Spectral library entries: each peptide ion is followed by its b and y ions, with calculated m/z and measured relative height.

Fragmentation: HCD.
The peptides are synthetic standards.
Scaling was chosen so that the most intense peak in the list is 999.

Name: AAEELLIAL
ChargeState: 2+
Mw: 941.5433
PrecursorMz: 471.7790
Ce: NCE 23
mz: [132.102, 143.081, 203.139, 316.223, 514.251, 627.335, 740.419, 811.456]
rel_int: [831, 118, 999, 72, 303, 874, 597, 259]
assignment: ["y1", "b2", "y2", "y3", "b5", "b6", "b7", "b8"]

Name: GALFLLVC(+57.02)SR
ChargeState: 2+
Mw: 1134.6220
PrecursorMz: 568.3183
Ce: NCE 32
mz: [175.119, 242.150, 262.151, 389.218, 422.182, 502.302, 521.250, 634.334, 747.418, 894.487, 1007.571]
rel_int: [72, 481, 41, 169, 295, 111, 610, 999, 851, 530, 46]
assignment: ["y1", "b3", "y2", "b4", "y3", "b5", "y4", "y5", "y6", "y7", "y8"]

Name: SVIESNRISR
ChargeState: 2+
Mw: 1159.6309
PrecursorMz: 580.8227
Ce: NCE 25
mz: [175.119, 187.108, 262.151, 300.192, 366.709, 375.235, 487.773, 732.411, 861.454, 974.538, 986.527]
rel_int: [834, 577, 270, 342, 990, 172, 479, 265, 167, 184, 999]
assignment: ["y1", "b2", "y2", "b3", "y6²⁺", "y3", "y8²⁺", "y6", "y7", "y8", "b9"]

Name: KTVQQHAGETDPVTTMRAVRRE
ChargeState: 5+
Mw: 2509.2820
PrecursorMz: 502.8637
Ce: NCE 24
mz: [148.060, 230.635, 361.701, 397.219, 439.247, 509.782, 511.272, 560.306, 573.293, 575.614, 596.972, 598.289, 627.648, 646.815, 658.367]
rel_int: [151, 20, 109, 85, 999, 25, 31, 99, 223, 28, 108, 436, 32, 30, 57]
assignment: ["y1", "y3²⁺", "b6²⁺", "b7²⁺", "y11³⁺", "y8²⁺", "y13³⁺", "y9²⁺", "y15³⁺", "b16³⁺", "y16³⁺", "b11²⁺", "b17³⁺", "b12²⁺", "y11²⁺"]